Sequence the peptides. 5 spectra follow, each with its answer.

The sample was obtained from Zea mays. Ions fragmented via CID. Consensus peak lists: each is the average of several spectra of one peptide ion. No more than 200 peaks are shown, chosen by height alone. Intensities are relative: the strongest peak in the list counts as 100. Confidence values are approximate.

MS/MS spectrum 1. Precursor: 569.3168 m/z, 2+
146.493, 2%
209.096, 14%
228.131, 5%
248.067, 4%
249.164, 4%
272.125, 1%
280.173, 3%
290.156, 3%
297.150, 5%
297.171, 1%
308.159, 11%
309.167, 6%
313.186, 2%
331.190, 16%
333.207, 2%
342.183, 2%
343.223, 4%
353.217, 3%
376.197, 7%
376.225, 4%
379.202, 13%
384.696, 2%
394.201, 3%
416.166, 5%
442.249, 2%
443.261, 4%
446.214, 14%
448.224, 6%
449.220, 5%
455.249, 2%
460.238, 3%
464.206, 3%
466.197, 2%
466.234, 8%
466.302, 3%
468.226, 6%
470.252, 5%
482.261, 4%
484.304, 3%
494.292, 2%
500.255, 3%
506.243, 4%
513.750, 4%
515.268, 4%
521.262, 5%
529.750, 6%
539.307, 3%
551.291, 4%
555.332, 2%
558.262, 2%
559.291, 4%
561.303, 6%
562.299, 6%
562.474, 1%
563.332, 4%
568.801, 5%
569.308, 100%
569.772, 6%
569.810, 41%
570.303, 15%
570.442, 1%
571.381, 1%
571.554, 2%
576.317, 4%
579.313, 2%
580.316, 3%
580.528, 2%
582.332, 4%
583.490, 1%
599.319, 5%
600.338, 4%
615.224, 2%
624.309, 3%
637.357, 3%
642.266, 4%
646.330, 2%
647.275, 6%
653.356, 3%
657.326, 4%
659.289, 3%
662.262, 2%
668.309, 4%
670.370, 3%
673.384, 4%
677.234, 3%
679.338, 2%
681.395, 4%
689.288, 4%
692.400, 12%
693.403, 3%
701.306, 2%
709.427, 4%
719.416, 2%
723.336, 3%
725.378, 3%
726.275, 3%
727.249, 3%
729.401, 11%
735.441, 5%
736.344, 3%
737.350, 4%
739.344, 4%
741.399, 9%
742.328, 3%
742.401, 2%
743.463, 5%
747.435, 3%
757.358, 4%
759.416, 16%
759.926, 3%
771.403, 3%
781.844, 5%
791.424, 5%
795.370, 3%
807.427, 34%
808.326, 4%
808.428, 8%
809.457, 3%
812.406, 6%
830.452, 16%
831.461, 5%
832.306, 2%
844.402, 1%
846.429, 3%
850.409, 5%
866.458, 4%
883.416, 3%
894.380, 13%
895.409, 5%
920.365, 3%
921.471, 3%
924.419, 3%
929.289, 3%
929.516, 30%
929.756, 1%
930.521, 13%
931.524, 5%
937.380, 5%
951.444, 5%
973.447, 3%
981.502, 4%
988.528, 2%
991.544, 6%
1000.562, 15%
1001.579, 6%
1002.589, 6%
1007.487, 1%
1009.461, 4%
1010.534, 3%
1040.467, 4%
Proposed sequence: HAVASILDPSK, 0.99
Explained peaks: 331.190 -> y3; 446.214 -> y4; 559.291 -> y5; 759.416 -> y7; 830.452 -> y8; 929.516 -> y9; 1000.562 -> y10; 209.096 -> b2; 308.159 -> b3; 379.202 -> b4; 466.234 -> b5; 579.313 -> b6; 290.156 -> b6 2+; 692.400 -> b7; 807.427 -> b8; 991.544 -> b10; 313.186 -> y3-H2O; 741.399 -> y7-H2O; 812.406 -> y8-H2O; 448.224 -> b5-H2O; 561.303 -> b6-H2O; 280.173 -> a3; 569.308 -> precursor 2+; 569.810 -> precursor 2+ M+1; 570.303 -> precursor 2+ M+2; 693.403 -> b7 M+1; 742.401 -> y7-H2O M+1; 808.428 -> b8 M+1; 831.461 -> y8 M+1; 930.521 -> y9 M+1; 931.524 -> y9 M+2; 1001.579 -> y10 M+1; 1002.589 -> y10 M+2

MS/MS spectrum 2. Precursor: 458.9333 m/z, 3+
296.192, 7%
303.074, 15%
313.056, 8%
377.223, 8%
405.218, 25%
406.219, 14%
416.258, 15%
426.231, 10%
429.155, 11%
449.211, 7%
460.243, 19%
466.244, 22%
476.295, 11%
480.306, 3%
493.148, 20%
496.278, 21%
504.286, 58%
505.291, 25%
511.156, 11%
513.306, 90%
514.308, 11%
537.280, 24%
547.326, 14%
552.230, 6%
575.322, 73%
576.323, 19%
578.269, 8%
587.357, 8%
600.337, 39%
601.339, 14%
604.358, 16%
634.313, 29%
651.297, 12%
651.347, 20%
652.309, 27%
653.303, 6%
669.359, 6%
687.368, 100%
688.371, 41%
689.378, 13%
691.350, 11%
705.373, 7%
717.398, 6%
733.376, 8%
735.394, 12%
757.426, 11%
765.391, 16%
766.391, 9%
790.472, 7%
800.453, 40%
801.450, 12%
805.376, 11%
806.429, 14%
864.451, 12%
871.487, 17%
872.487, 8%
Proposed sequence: HAPVVALSSPLQR, 0.99
Explained peaks: 416.258 -> y3; 513.306 -> y4; 600.337 -> y5; 687.368 -> y6; 800.453 -> y7; 871.487 -> y8; 405.218 -> b4; 504.286 -> b5; 575.322 -> b6; 496.278 -> y4-NH3; 669.359 -> y6-H2O; 757.426 -> b8-H2O; 377.223 -> a4; 476.295 -> a5; 547.326 -> a6; 296.192 -> int(PVV); 426.231 -> int(SPLQ); 480.306 -> int(PVVAL); 406.219 -> b4 M+1; 505.291 -> b5 M+1; 514.308 -> y4 M+1; 576.323 -> b6 M+1; 601.339 -> y5 M+1; 688.371 -> y6 M+1; 689.378 -> y6 M+2; 801.450 -> y7 M+1; 872.487 -> y8 M+1

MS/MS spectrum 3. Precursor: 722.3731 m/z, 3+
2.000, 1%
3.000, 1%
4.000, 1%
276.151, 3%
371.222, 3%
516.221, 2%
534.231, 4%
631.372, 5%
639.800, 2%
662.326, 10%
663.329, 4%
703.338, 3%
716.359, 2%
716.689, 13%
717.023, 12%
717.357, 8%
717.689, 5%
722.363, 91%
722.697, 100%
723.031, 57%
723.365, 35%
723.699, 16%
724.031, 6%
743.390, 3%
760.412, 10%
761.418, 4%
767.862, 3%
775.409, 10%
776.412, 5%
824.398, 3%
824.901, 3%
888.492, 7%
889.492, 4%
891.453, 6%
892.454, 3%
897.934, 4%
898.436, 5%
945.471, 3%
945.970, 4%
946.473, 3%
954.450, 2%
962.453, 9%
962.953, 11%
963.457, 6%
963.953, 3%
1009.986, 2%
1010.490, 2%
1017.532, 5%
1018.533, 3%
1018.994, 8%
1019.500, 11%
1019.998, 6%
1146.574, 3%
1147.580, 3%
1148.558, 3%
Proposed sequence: KLEFLEMQEELIKEEEK, 0.99
Explained peaks: 276.151 -> y2; 534.231 -> y4; 662.326 -> y5; 775.409 -> y6; 888.492 -> y7; 1017.532 -> y8; 1146.574 -> y9; 703.338 -> y11 2+; 767.862 -> y12 2+; 824.398 -> y13 2+; 897.934 -> y14 2+; 962.453 -> y15 2+; 1018.994 -> y16 2+; 371.222 -> b3; 631.372 -> b5; 760.412 -> b6; 891.453 -> b7; 1148.558 -> b9; 945.471 -> b15 2+; 1009.986 -> b16 2+; 516.221 -> y4-H2O; 743.390 -> b6-NH3; 716.359 -> precursor-H2O 3+; 716.689 -> precursor-NH3 3+; 722.363 -> precursor 3+; 663.329 -> y5 M+1; 717.023 -> precursor-NH3 3+ M+1; 717.357 -> precursor-NH3 3+ M+2; 717.689 -> precursor-NH3 3+ M+3; 722.697 -> precursor 3+ M+1; 723.031 -> precursor 3+ M+2; 723.365 -> precursor 3+ M+3; 761.418 -> b6 M+1; 776.412 -> y6 M+1; 824.901 -> y13 2+ M+1; 889.492 -> y7 M+1; 892.454 -> b7 M+1; 898.436 -> y14 2+ M+1; 945.970 -> b15 2+ M+1; 946.473 -> b15 2+ M+2; 962.953 -> y15 2+ M+1; 963.457 -> y15 2+ M+2; 963.953 -> y15 2+ M+3; 1010.490 -> b16 2+ M+1; 1018.533 -> y8 M+1; 1019.500 -> y16 2+ M+1; 1019.998 -> y16 2+ M+2; 1147.580 -> y9 M+1

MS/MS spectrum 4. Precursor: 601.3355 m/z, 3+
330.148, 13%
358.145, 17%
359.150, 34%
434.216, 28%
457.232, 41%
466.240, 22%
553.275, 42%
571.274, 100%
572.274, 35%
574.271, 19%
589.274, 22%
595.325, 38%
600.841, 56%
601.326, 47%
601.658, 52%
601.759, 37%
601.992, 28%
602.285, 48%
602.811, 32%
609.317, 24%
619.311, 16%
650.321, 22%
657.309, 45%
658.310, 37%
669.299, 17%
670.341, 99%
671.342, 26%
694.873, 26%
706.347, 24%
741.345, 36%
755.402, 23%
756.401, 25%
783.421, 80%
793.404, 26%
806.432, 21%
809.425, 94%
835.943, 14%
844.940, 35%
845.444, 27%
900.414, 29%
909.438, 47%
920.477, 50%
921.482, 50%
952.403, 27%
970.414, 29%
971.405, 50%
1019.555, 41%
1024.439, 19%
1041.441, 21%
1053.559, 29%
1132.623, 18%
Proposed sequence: LATGAHVVGNVLVHESAK, 0.99
Explained peaks: 434.216 -> y4; 571.274 -> y5; 670.341 -> y6; 783.421 -> y7; 1053.559 -> y10; 694.873 -> y13 2+; 809.425 -> y16 2+; 844.940 -> y17 2+; 806.432 -> b9; 920.477 -> b10; 1132.623 -> b12; 835.943 -> y17-H2O 2+; 595.325 -> precursor-H2O 3+; 601.326 -> precursor 3+; 572.274 -> y5 M+1; 601.658 -> precursor 3+ M+1; 601.992 -> precursor 3+ M+2; 671.342 -> y6 M+1; 845.444 -> y17 2+ M+1; 921.482 -> b10 M+1

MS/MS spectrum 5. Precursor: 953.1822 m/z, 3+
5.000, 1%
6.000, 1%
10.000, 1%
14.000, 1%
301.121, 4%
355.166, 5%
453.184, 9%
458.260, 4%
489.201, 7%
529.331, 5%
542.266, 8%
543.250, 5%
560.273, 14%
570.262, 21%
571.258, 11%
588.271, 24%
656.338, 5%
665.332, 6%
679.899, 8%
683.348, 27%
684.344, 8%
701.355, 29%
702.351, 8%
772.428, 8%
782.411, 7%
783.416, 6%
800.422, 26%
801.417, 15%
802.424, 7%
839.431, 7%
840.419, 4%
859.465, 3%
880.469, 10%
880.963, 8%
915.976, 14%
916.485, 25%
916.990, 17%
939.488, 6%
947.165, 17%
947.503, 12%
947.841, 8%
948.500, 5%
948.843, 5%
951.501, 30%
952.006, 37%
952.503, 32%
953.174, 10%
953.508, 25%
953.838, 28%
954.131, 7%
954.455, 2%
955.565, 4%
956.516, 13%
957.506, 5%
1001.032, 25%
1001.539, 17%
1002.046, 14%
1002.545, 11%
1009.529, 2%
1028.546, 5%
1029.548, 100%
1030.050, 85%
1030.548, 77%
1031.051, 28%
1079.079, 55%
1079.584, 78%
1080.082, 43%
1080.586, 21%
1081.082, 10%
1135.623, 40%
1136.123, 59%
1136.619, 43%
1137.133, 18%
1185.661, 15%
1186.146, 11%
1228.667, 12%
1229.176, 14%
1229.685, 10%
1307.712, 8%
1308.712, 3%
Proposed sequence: GWGTSVIVGVAASGQEIATRPFQLVTGR, 0.90
Explained peaks: 679.899 -> y12 2+; 880.469 -> y16 2+; 915.976 -> y17 2+; 951.501 -> y18 2+; 1001.032 -> y19 2+; 1029.548 -> y20 2+; 1079.079 -> y21 2+; 1135.623 -> y22 2+; 1228.667 -> y24 2+; 1307.712 -> y26 2+; 301.121 -> b3; 489.201 -> b5; 588.271 -> b6; 701.355 -> b7; 800.422 -> b8; 956.516 -> b10; 570.262 -> b6-H2O; 683.348 -> b7-H2O; 782.411 -> b8-H2O; 839.431 -> b9-H2O; 1009.529 -> b11-H2O; 560.273 -> a6; 772.428 -> a8; 947.165 -> precursor-H2O 3+; 953.174 -> precursor 3+; 571.258 -> b6-H2O M+1; 684.344 -> b7-H2O M+1; 702.351 -> b7 M+1; 783.416 -> b8-H2O M+1; 801.417 -> b8 M+1; 802.424 -> b8 M+2; 880.963 -> y16 2+ M+1; 916.485 -> y17 2+ M+1; 916.990 -> y17 2+ M+2; 947.503 -> precursor-H2O 3+ M+1; 947.841 -> precursor-H2O 3+ M+2; 952.006 -> y18 2+ M+1; 952.503 -> y18 2+ M+2; 953.508 -> precursor 3+ M+1; 953.838 -> precursor 3+ M+2; 957.506 -> b10 M+1; 1001.539 -> y19 2+ M+1; 1002.046 -> y19 2+ M+2; 1002.545 -> y19 2+ M+3; 1030.050 -> y20 2+ M+1; 1030.548 -> y20 2+ M+2; 1031.051 -> y20 2+ M+3; 1079.584 -> y21 2+ M+1; 1080.082 -> y21 2+ M+2; 1080.586 -> y21 2+ M+3; 1136.123 -> y22 2+ M+1; 1136.619 -> y22 2+ M+2; 1137.133 -> y22 2+ M+3; 1229.176 -> y24 2+ M+1; 1229.685 -> y24 2+ M+2